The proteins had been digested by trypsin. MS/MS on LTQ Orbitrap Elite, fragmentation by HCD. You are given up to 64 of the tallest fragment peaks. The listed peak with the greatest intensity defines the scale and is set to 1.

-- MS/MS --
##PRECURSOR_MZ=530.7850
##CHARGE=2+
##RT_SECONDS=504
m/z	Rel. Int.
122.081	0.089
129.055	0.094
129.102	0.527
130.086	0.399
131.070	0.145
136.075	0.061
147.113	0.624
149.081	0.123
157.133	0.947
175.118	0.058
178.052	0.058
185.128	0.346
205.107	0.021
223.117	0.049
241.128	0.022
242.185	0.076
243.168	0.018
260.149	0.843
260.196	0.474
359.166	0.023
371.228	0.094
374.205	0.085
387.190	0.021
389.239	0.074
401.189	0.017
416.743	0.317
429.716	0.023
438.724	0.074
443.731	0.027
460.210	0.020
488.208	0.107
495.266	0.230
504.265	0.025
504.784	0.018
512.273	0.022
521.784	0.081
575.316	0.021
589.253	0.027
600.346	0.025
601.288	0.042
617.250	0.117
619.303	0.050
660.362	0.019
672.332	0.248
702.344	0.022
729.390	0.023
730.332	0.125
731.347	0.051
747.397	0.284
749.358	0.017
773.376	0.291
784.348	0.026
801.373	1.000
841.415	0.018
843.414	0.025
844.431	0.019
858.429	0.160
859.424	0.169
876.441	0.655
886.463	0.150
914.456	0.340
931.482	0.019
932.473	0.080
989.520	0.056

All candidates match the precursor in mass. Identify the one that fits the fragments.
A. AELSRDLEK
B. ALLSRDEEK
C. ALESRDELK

Candidate C, ALESRDELK. b and y ions with a match: 10 for A, 7 for B and 16 for C.

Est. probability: 99%
Fragment assignments:
129.10 → y1-H2O
130.09 → y1-NH3
147.11 → y1
157.13 → a2
185.13 → b2
242.19 → y2-H2O
243.17 → y2-NH3
260.20 → y2
359.17 → int(SRD)
371.23 → y3-H2O
374.21 → y6(2+)
389.24 → y3
401.19 → b7(2+)
429.72 → y7-H2O(2+)
438.72 → y7(2+)
488.21 → int(ESRD)
495.27 → y8(2+)
504.27 → y4
521.78 → precursor-H2O(2+)
660.36 → y5
672.33 → b6
729.39 → y6-H2O
747.40 → y6
773.38 → a7
784.35 → b7-NH3
801.37 → b7
858.43 → y7-H2O
859.42 → y7-H2O iso1
876.44 → y7
886.46 → a8
914.46 → b8
989.52 → y8